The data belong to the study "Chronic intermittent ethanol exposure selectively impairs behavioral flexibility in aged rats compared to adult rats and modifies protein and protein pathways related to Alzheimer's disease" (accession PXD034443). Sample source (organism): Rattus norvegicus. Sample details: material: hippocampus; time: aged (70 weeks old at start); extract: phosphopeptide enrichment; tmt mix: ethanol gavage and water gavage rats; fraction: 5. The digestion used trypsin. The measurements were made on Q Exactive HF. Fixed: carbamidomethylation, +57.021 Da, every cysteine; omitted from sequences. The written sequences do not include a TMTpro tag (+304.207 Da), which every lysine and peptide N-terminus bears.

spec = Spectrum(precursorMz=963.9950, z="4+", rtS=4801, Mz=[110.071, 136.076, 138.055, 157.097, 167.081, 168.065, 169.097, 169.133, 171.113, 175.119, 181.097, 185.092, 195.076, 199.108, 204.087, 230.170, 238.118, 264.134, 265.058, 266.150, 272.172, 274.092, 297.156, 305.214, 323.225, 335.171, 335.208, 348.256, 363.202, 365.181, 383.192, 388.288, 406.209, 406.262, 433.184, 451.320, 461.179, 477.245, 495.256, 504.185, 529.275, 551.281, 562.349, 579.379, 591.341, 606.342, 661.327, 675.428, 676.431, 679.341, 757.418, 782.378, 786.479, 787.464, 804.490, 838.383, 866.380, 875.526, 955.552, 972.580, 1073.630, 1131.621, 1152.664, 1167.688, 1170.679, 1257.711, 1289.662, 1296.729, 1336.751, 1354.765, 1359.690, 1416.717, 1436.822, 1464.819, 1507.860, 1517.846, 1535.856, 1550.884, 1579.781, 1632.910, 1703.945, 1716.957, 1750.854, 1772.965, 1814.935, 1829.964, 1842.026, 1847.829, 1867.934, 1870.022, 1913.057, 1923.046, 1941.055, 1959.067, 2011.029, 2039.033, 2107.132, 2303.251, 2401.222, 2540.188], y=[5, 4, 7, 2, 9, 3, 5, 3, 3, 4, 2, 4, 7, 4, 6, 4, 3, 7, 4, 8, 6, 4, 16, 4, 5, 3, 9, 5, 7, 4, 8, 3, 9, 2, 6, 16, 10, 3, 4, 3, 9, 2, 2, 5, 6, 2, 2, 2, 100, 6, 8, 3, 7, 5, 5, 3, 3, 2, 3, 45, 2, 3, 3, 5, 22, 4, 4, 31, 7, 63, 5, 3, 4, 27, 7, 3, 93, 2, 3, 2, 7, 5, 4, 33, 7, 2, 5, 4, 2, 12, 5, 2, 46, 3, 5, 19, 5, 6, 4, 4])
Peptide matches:
  TAEEKEPAAPAS[+79.9663]PAPS[+79.9663]PVPSPTPAQPQK, 0.99
Mods: phosphorylation on S12 and phosphorylation on S16
Intensity explained: 76%
Protein's organism: Rattus norvegicus
Order not fixed by the main ion series: A2-E3, E4-K5, P7-A8, S12-A14, P15-S16, P17-V18
Peak annotations: int PS-28 = 157.10, int PS-18 = 167.08, int PA = 169.10, int PT-28 = 171.11, int PT-18 = 181.10, int PS = 185.09, int PT = 199.11, int S[+79.9663]P = 265.06, int PAP = 266.15, int PAQ = 297.16, whole tag = 305.21, int PSPT = 383.19, b(1) = 406.26, y(1) = 451.32, int PS[+79.9663]PV = 461.18, int PTPAQ = 495.26, int PAS[+79.9663]PA = 504.19, int PSPTPA = 551.28, y(2)-17 = 562.35, y(2) = 579.38, b(3) = 606.34, y(3) = 676.43, y(4)-18 = 786.48, y(4)-17 = 787.46, y(4) = 804.49, y(5) = 875.53, y(6)-17 = 955.55, y(6) = 972.58, y(7) = 1073.63, y(8)-18 = 1152.66, b(5) = 1167.69, y(8) = 1170.68, y(9) = 1257.71, b(6) = 1296.73, y(10)-18 = 1336.75, y(10) = 1354.77, a(8) = 1436.82, b(8) = 1464.82, a(9) = 1507.86, b(9)-18 = 1517.85, b(9) = 1535.86, y(12) = 1550.88, b(10) = 1632.91, b(11) = 1703.95, y(14)-98 = 1716.96, b(12)-98 = 1772.97, y(14) = 1814.94, b(13)-98 = 1870.02, b(14)-98 = 1941.06, a(14) = 2011.03, b(14) = 2039.03, b(18)-98 = 2401.22